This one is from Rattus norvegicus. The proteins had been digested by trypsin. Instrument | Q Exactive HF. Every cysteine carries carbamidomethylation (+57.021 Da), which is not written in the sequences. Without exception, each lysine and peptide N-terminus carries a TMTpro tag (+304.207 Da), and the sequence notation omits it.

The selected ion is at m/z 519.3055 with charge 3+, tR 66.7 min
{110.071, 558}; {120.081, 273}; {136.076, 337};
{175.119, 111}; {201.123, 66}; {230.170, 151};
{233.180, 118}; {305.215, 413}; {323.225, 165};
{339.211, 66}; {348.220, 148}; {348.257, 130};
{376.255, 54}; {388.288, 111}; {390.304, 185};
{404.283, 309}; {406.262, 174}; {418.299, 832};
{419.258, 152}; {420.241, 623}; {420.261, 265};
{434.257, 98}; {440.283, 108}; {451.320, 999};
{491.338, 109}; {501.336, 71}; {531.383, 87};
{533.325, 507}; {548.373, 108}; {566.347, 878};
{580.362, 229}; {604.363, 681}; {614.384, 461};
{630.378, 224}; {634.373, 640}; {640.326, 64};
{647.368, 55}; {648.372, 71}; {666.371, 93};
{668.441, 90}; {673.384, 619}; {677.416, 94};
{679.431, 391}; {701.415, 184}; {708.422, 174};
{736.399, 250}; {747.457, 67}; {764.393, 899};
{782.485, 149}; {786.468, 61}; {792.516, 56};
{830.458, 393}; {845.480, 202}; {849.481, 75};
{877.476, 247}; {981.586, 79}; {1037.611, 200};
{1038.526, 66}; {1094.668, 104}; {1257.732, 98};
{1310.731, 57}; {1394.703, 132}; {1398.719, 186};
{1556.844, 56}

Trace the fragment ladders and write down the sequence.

The precursor ion (m/z 519.3055, charge 3+) has a neutral mass of 1554.895 Da.

y ions: C-terminus first, starting mass water plus a proton (19.018):
y1 451.320: +432.302 = K(+304.21)
y2 566.347: +115.027 = D
y3 679.431: +113.084 = L/I
y4 792.516: +113.085 = L/I
Subtracting the last y ion from MH+: 763.39 = a gap (residues unknown)

b series, read from the N-terminus, beginning at a proton (1.007):
b1 404.283: +403.276 = V with the terminal +304.21
b2 533.325: +129.042 = E
b3 604.363: +71.038 = A
b4 764.393: +160.030 = C(+57.02)
b5 877.476: +113.083 = L/I
Remainder from the last b ion to MH+ minus water: 660.42 = a gap (residues unknown)

The peptide in the match is VEACLLDK, at 1554.894 Da by calculation. The masses do not tell L from I, so that choice is not read from the ladders.

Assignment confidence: 0.99
Ion assignments: {"y1+": 451.320, "y2+": 566.347, "y3+": 679.431, "y4+": 792.516, "b1+": 404.283, "b2+": 533.325, "b3+": 604.363, "b4+": 764.393, "b5+": 877.476, "a4+": 736.399, "a5+": 849.481, "tag ion": 305.215}